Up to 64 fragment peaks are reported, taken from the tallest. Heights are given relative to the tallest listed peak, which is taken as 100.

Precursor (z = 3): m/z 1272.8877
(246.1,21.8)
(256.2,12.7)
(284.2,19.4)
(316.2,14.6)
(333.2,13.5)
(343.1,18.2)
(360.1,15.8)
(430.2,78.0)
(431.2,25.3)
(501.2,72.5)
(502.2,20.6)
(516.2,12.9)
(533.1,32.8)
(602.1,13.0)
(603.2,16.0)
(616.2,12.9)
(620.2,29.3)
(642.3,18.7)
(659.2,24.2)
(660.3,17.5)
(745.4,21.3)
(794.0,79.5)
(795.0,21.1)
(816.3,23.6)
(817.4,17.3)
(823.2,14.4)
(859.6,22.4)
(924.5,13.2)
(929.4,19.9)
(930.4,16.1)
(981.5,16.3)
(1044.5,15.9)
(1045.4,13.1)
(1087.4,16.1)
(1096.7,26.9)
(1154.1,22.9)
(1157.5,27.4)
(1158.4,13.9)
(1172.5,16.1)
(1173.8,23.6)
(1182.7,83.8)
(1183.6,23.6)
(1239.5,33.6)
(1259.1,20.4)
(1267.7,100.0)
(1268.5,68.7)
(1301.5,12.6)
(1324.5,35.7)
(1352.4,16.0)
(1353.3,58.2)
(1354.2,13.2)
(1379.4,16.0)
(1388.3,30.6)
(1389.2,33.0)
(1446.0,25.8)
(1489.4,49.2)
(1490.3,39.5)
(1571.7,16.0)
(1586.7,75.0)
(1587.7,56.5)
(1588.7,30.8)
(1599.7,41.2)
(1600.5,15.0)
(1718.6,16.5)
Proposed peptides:
1) [+42.0106]-MMNNSGYSDAGLGLGDETDEMPSTEKDLAEDAPWK (prob. 90%)
Modified residues: acetylation on the N-terminus; Formula: C159H242N40O63S3; Calculated mass: 3815.6125 Da; Precursor mass error: +7.5 ppm; From protein: Filamin-C (FLNC, Q14315); Species: Homo sapiens; Observed mass: 3815.641 Da; Residues whose order the peaks leave open: M1-N4, G6-Y7, E17-T18, D19-E20, P22-T24, W34-K35
Fragment matches:
(246.1,21.8) [unassigned]
(256.2,12.7) [unassigned]
(284.2,19.4) [unassigned]
(316.2,14.6) [y(2)-NH3]
(333.2,13.5) [y(2)]
(343.1,18.2) [unassigned]
(360.1,15.8) [unassigned]
(430.2,78.0) [y(3)]
(431.2,25.3) [y(3) iso1]
(501.2,72.5) [y(4)]
(502.2,20.6) [y(4) iso1]
(516.2,12.9) [b(4)-NH3]
(533.1,32.8) [b(4)]
(602.1,13.0) [b(5)-H2O]
(603.2,16.0) [b(5)-NH3]
(616.2,12.9) [y(5)]
(620.2,29.3) [b(5)]
(642.3,18.7) [b(12)++ or y(11)-H2O++]
(659.2,24.2) [b(6)-H2O]
(660.3,17.5) [unassigned]
(745.4,21.3) [y(6)]
(794.0,79.5) [y(14)++]
(795.0,21.1) [unassigned]
(816.3,23.6) [y(7)]
(817.4,17.3) [unassigned]
(823.2,14.4) [b(7)-NH3]
(859.6,22.4) [y(15)++]
(924.5,13.2) [unassigned]
(929.4,19.9) [y(8)]
(930.4,16.1) [unassigned]
(981.5,16.3) [y(17)++]
(1044.5,15.9) [y(9)]
(1045.4,13.1) [y(9) iso1]
(1087.4,16.1) [unassigned]
(1096.7,26.9) [y(19)++]
(1154.1,22.9) [y(20)++]
(1157.5,27.4) [unassigned]
(1158.4,13.9) [unassigned]
(1172.5,16.1) [y(10)]
(1173.8,23.6) [unassigned]
(1182.7,83.8) [y(21)++]
(1183.6,23.6) [unassigned]
(1239.5,33.6) [y(22)++]
(1259.1,20.4) [unassigned]
(1267.7,100.0) [y(23)++]
(1268.5,68.7) [unassigned]
(1301.5,12.6) [y(11)]
(1324.5,35.7) [y(24)++]
(1352.4,16.0) [y(25)++]
(1353.3,58.2) [unassigned]
(1354.2,13.2) [unassigned]
(1379.4,16.0) [unassigned]
(1388.3,30.6) [y(26)++]
(1389.2,33.0) [unassigned]
(1446.0,25.8) [y(27)++]
(1489.4,49.2) [y(28)++]
(1490.3,39.5) [unassigned]
(1571.7,16.0) [unassigned]
(1586.7,75.0) [y(14)]
(1587.7,56.5) [y(14) iso1]
(1588.7,30.8) [unassigned]
(1599.7,41.2) [y(30)++]
(1600.5,15.0) [unassigned]
(1718.6,16.5) [unassigned]

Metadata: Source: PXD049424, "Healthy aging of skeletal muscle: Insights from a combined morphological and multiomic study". Source organism: Homo sapiens. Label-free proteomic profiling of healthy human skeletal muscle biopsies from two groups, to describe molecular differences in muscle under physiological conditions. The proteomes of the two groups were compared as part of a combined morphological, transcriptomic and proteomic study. Conditions of this sample: material: skeletal muscle biopsy; clinical group: healthy (no neuromuscular disorder); extract: whole tissue protein lysate, tryptic digest. Proteolysis: trypsin. Run on Orbitrap Fusion Lumos, fragmented with HCD. MS2 resolution: low (0.5 m/z tolerance).